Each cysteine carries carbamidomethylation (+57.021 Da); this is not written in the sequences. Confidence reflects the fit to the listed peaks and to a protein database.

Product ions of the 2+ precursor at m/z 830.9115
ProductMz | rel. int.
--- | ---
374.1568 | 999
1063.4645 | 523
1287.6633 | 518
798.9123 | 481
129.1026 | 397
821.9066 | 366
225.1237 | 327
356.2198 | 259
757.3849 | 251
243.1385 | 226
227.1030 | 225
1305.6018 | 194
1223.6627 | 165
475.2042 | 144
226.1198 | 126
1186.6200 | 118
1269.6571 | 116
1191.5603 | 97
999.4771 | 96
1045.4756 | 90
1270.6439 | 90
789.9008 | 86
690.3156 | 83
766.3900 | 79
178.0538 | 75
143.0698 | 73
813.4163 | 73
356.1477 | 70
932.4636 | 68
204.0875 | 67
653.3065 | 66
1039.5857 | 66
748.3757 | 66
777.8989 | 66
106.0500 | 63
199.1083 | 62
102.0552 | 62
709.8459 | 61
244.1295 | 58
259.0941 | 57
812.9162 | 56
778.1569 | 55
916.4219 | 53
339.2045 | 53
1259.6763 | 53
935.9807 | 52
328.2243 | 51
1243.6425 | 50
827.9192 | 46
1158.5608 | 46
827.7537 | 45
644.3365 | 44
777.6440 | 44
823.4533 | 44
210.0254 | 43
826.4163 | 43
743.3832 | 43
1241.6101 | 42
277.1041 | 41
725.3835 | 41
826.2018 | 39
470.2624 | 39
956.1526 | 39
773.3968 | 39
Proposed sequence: [Acetyl]-SLLNKPKSEM[Oxidation]TPEE
Confidence in the match: very high
Mods: acetylation on the N-terminus and oxidation on M10
Formula: C70H117N17O27S
Precursor mass error: +3.5 ppm
Matched intensity: 71%
Bond coverage: 10 of 13
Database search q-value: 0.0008
Protein match: Small nuclear ribonucleoprotein Sm D2 (SNRPD2, P62316)
Residues the ladder does not order: P6-E9
Marked peaks: y3 374.1568; y9 1063.4645; b11 1287.6633; precursor-CH4SO++ 798.9123; precursor-H2O++ 821.9066; b2-H2O 225.1237; b3 356.2198; b13++ 757.3849; int PE 227.1030; y11 1305.6018; b11-CH4SO 1223.6627; y4 475.2042; b10 1186.6200; b11-H2O 1269.6571; y10 1191.5603; b11-NH3 1270.6439; int PKSEM[Oxidation]T 690.3156; y13++ 766.3900; y3-H2O 356.1477; y11++ 653.3065; b9 1039.5857; b13-H2O++ 748.3757; int TP 199.1083; a1 102.0552; y12++ 709.8459; y2-H2O 259.0941; a11 1259.6763; a3 328.2243; b11++ 644.3365; y11-CH4SO 1241.6101; y2 277.1041; b4 470.2624

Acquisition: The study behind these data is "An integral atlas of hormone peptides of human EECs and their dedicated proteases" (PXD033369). The sample was taken from Homo sapiens. Experimental condition: genotype: wild type. Enzyme: none (no digestion step). Measured on Orbitrap Exploris 480.